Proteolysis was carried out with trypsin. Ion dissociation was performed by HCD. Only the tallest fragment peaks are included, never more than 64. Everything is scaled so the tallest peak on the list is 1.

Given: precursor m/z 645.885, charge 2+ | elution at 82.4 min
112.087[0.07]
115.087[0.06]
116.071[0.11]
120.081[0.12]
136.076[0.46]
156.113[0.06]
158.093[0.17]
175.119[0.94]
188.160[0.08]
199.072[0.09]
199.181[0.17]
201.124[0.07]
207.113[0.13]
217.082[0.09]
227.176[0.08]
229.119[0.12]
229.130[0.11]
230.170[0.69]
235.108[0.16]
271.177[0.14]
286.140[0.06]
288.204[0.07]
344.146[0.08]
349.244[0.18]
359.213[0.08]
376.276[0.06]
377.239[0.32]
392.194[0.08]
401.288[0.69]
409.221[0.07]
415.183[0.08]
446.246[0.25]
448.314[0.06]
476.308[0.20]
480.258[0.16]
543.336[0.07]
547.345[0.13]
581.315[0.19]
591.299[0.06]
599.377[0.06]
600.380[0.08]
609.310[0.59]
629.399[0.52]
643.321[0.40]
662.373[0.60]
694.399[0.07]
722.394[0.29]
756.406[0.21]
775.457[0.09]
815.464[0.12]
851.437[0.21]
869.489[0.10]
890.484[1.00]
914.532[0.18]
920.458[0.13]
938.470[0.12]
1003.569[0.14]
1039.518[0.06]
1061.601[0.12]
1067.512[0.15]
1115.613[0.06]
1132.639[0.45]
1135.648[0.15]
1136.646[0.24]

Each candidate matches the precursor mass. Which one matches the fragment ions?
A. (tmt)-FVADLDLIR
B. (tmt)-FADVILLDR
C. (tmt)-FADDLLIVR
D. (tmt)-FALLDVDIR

Answer: A ((tmt)-FVADLDLIR). Matched b and y ions stand at 13 for A, 6 for B, 3 for C and 5 for D.

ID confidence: confident
Fragment ions:
| m/z | ion |
|---|---|
| 112.087 | immonium R-NH3 |
| 120.081 | immonium F |
| 158.093 | y1-NH3 |
| 175.119 | y1 |
| 199.181 | int. LI-CO |
| 201.124 | int. DL-CO |
| 227.176 | int. LI |
| 229.119 | int. DL |
| 230.170 | whole tag |
| 271.177 | y2-NH3 |
| 286.140 | int. VAD |
| 288.204 | y2 |
| 344.146 | int. DLD |
| 349.244 | a1 |
| 377.239 | b1 |
| 401.288 | y3 |
| 415.183 | int. ADLD |
| 448.314 | a2 |
| 476.308 | b2 |
| 547.345 | b3 |
| 629.399 | y5 |
| 662.373 | b4 |
| 775.457 | b5 |
| 815.464 | y7 |
| 890.484 | b6 |
| 914.532 | y8 |
| 1003.569 | b7 |